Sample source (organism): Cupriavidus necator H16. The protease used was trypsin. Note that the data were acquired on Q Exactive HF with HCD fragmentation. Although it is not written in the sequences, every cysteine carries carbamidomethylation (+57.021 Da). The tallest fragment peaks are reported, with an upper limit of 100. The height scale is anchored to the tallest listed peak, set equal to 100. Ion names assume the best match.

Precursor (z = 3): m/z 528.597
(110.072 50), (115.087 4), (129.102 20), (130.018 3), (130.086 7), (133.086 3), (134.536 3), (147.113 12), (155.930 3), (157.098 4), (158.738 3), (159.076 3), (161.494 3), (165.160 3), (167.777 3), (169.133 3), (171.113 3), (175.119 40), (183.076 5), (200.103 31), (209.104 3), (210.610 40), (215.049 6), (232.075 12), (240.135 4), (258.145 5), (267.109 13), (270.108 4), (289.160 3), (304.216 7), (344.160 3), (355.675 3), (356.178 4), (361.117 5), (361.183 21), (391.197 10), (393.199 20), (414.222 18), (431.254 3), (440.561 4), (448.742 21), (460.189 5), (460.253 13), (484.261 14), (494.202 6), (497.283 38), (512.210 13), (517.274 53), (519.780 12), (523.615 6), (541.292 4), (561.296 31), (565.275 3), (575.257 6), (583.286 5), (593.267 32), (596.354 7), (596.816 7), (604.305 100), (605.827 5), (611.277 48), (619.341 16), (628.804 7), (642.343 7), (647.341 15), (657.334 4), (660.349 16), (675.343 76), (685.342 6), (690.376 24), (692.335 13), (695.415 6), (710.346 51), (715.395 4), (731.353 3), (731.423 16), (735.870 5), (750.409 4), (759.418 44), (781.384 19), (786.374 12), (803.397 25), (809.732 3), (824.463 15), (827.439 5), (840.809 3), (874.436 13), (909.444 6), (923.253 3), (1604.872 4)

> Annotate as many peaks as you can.
175.119: y1 +R
361.183: y3 +AD
460.253: y4 +V
517.274: y5 +G
604.305: y6 +S
675.343: y7 +A
803.397: y8 +Q
874.436: y9 +A
267.109: b2 +EH
512.210: b5 +SGT
611.277: b6 +V
710.346: b7 +V
355.675: b7++
781.384: b8 +A
391.197: b8++
909.444: b9 +Q
344.160: y3-NH3
657.334: y7-H2O
786.374: y8-NH3
393.199: y8-H2O++
494.202: b5-H2O
593.267: b6-H2O
692.335: b7-H2O
583.286: a6
129.102: internal GV-CO
157.098: internal GV
159.076: internal GT
171.113: internal VA
200.103: internal AQ
240.135: internal GTV-H2O
258.145: internal GTV
110.072: H immonium

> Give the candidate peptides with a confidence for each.
EHSGTVVAQASGVADR
Confidence: almost certain
Likely also present: RGLMTTVHAATATQK, 3+, precursor 529.29. Ions: y1 147.113, y6 619.341, b6 660.349, y7 690.376, b7 759.418, y8 827.439